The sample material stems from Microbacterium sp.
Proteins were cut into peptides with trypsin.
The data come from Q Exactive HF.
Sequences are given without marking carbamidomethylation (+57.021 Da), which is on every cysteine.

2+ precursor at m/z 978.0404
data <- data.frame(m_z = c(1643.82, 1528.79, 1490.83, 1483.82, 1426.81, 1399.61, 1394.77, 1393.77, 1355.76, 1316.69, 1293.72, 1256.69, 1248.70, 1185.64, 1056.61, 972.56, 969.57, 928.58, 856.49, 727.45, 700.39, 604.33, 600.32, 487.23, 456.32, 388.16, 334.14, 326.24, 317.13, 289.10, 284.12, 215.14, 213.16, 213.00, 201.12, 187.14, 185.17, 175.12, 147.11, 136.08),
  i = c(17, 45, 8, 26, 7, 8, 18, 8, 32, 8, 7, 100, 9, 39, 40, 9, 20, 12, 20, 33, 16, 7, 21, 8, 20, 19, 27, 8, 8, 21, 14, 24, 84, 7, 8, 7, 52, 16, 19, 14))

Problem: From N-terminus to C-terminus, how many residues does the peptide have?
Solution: The peptide has 19 residues.

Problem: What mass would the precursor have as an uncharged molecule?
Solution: From (m/z − 1.00728) × 2 we get 1954.066 Da.

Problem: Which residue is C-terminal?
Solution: Arginine, i.e. R.

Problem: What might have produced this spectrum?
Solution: VIVCGAVAESIEPVLTAAR 99%

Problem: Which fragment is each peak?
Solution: y1 175.12; a2 185.17; int(LT-CO) 187.14; int(SI) 201.12; b2 213.16; int(LT) 215.14; int(CGA) 289.10; int(VCG) 317.13; int(VCGA) 388.16; b6 600.32; y7 727.45; y8 856.49; y9 969.57; y10 1056.61; y11 1185.64; y12 1256.69; y13 1355.76; y14 1426.81; y15 1483.82

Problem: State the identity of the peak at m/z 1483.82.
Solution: The peak at m/z 1483.82 is y15: the last 15 residues (GAVAESIEPVLTAAR), charge 1+.